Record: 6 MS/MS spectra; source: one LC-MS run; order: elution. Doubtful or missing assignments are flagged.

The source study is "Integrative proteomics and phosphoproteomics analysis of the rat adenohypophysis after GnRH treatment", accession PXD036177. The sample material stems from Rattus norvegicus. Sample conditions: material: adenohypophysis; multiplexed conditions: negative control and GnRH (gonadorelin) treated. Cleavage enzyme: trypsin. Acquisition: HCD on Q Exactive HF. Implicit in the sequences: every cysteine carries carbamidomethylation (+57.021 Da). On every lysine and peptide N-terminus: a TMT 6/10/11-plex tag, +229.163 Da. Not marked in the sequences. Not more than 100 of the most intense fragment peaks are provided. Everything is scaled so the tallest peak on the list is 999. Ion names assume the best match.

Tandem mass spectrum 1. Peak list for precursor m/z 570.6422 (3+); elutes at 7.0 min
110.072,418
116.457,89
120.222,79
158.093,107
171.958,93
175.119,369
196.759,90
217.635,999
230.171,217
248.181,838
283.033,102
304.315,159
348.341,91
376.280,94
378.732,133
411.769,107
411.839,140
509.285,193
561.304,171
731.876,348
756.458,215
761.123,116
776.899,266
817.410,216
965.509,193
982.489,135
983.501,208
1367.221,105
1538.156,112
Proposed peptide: unassigned

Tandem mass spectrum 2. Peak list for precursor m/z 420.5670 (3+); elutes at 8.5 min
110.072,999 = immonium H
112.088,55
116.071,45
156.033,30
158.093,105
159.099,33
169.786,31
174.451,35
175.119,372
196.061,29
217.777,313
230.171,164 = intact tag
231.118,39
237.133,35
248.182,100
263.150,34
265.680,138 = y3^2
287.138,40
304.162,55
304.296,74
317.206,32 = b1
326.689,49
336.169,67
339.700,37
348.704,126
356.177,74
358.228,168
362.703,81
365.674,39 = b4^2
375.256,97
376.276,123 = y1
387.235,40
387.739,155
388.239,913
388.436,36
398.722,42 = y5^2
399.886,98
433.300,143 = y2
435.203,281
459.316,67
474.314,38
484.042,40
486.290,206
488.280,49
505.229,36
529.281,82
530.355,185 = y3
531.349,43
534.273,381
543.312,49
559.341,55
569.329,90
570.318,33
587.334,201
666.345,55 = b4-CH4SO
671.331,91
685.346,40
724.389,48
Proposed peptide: SM[Oxidation]EHPGK - low, 50%; else other - low, 50%

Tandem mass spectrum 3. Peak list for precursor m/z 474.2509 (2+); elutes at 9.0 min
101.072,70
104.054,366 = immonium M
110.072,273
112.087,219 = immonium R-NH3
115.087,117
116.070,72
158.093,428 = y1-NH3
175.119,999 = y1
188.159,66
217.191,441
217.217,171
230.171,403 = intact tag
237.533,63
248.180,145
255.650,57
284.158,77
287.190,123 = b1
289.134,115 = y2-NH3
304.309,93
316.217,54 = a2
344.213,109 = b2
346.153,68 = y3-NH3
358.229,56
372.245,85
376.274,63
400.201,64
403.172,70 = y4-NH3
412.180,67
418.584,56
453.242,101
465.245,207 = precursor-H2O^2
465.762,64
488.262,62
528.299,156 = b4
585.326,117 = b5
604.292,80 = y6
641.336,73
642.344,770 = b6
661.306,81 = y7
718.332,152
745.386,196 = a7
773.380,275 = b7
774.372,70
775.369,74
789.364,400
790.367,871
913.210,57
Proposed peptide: GGPSGGMR - moderate, 80%; else other - very low, 20%

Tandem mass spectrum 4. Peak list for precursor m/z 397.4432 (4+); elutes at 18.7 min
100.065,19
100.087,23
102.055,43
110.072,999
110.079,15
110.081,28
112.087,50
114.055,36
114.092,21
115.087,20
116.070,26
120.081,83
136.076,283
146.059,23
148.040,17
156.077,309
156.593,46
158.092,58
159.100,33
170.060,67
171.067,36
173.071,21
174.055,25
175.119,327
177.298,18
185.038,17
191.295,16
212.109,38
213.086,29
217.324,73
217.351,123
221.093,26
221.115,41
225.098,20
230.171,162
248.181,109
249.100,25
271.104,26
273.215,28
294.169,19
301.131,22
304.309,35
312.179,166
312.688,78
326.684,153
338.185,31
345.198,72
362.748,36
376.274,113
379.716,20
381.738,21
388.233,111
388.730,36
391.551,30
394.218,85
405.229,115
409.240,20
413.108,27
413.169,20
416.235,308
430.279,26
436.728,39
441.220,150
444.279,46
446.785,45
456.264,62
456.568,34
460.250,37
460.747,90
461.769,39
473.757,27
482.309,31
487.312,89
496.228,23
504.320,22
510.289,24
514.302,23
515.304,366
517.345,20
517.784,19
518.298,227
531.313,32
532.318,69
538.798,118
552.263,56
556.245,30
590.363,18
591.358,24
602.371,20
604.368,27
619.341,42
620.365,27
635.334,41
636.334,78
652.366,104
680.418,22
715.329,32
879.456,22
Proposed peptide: unknown

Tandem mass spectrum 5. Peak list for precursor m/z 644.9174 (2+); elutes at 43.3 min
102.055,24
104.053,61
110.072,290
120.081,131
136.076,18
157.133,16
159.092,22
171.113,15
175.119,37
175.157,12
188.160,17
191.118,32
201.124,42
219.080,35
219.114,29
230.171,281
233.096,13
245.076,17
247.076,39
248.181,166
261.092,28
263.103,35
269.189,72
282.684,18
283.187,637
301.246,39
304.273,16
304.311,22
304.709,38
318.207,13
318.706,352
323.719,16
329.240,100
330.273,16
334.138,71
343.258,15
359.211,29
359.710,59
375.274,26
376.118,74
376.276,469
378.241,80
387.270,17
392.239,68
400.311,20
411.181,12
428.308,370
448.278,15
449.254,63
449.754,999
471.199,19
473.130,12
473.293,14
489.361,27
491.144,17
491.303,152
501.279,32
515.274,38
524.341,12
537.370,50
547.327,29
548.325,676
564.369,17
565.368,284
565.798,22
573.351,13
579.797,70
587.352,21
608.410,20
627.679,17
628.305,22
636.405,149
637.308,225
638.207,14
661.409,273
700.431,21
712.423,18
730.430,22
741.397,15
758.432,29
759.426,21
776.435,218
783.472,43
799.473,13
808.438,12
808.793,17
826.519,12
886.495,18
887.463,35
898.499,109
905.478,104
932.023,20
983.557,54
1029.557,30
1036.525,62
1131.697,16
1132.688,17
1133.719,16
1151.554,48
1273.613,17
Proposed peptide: unknown
Several fragments fit a peptide of similar m/z: VVHAFDMEDLGDK, charge 3, m/z 645.34; its peaks: y1 376.276, b2 428.308, y2 491.303, y3 548.325, b3 565.368, b4 636.405, y4 661.409, y5 776.435, b5 783.472, b6 898.499, y6 905.478, y7 1036.525, b9 1273.613

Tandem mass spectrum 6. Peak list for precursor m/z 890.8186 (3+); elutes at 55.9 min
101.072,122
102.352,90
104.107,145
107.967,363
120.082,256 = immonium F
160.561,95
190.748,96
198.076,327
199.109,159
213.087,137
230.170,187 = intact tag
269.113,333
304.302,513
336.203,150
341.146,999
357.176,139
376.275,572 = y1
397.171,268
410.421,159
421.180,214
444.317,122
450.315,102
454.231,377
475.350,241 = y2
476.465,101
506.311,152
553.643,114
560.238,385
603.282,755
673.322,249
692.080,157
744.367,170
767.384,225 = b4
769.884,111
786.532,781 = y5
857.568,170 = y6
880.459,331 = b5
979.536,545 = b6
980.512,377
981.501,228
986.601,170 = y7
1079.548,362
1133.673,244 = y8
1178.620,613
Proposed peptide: FVCMLVTEDNVFEAPTLVK - high, 95%